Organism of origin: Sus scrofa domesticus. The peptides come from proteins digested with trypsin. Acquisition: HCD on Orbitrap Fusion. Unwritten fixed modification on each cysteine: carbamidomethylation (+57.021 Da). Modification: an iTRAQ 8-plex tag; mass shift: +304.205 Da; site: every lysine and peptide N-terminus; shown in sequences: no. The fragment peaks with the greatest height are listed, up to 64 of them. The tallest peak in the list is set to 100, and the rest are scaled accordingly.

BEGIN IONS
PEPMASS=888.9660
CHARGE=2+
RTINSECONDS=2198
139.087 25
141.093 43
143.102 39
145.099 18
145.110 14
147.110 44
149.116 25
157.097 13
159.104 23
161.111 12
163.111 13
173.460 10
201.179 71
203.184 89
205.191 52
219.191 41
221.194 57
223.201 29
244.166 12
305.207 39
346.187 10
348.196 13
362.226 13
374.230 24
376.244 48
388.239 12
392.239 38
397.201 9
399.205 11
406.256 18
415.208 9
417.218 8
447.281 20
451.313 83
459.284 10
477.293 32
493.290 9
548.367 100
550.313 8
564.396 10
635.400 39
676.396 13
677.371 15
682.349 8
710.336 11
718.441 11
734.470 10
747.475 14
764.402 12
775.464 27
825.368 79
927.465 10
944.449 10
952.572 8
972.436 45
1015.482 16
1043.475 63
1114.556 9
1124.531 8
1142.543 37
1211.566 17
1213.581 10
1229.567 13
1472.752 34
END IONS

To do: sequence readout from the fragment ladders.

Neutral precursor mass: 1775.917 Da, from m/z 888.9660 at charge 2+.

y ladder from the C-terminus, baseline water + proton = 19.018:
y1 451.313: +432.295 = K(+304.21)
y2 548.367: +97.054 = P
y3 635.400: +87.033 = S
y4 734.470: +99.070 = V
y6 952.572: +218.102 = possibly A + F
End of the y ladder to MH+: 824.35 = residues not identified by this step

b series (read from the N-terminus; start 1.007, a proton):
b1 392.239: +391.232 = S with the terminal +304.21
b2 493.290: +101.051 = T
b3 550.313: +57.023 = G
b4 710.336: +160.023 = C(+57.02)
b5 825.368: +115.032 = D
b6 972.436: +147.068 = F
b7 1043.475: +71.039 = A
b8 1142.543: +99.068 = V
b9 1229.567: +87.024 = S
Beyond the last b ion, up to the whole peptide (MH+, less water): 529.35 = possibly K(+304.21) + P

Answer: the peptide is STGCDFAVSPK, with calculated mass 1775.934 Da.

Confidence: confident
Assigned peaks: 392.239 b1, 451.313 y1, 493.290 b2, 548.367 y2, 550.313 b3, 635.400 y3, 682.349 a4, 710.336 b4, 734.470 y4, 825.368 b5, 952.572 y6, 972.436 b6, 1015.482 a7, 1043.475 b7, 1124.531 b8-H2O, 1142.543 b8, 1211.566 b9-H2O, 1229.567 b9